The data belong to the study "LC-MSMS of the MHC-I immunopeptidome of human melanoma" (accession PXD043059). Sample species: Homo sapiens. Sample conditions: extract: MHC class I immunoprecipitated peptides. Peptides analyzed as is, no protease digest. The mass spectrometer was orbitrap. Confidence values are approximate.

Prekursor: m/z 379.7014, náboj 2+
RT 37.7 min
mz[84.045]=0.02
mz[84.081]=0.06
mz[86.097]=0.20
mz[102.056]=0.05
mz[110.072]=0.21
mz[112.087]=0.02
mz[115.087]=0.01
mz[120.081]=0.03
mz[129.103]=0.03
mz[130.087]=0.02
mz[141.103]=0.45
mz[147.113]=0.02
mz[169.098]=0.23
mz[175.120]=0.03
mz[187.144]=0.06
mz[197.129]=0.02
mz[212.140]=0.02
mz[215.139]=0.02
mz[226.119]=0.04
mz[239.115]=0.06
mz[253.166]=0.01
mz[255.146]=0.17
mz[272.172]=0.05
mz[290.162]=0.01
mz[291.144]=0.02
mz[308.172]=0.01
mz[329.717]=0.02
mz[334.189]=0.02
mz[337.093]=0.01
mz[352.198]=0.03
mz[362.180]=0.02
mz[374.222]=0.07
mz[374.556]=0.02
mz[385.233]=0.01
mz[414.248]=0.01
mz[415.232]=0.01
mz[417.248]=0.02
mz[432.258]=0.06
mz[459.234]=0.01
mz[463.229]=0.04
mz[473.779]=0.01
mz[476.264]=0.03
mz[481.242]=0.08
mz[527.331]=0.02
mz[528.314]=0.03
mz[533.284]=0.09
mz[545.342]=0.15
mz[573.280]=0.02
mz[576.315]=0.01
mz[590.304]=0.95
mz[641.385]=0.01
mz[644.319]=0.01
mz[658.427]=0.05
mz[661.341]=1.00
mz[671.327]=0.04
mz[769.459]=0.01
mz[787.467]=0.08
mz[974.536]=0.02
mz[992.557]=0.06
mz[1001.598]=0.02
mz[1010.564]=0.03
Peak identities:
175.12: y1 +R
272.17: y2 +P
476.26: y4 +GF
533.28: y5 +G
590.30: y6 +G
661.34: y7 +A
169.10: b2 +PA
226.12: b3 +G
255.15: y2-NH3
459.23: y4-NH3
573.28: y6-NH3
644.32: y7-NH3
141.10: a2
112.09: imm R-NH3
120.08: imm F
Possible peptides:
- PAGGGFPR: almost certain
Intensity explained: 63% | Cleavages seen: 6 of 7 | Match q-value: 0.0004 | Taxon: Homo sapiens | Observed mass: 757.388 Da | Order taken from the database: G5-F6
Probably mixed in: HTIEILREK (3+, m/z 380.23): y1 147.11, b2 239.12, b3 352.20, y3 432.26, b4 481.24, y4 545.34, y5 658.43, y6 787.47, b8 992.56, y8 1001.60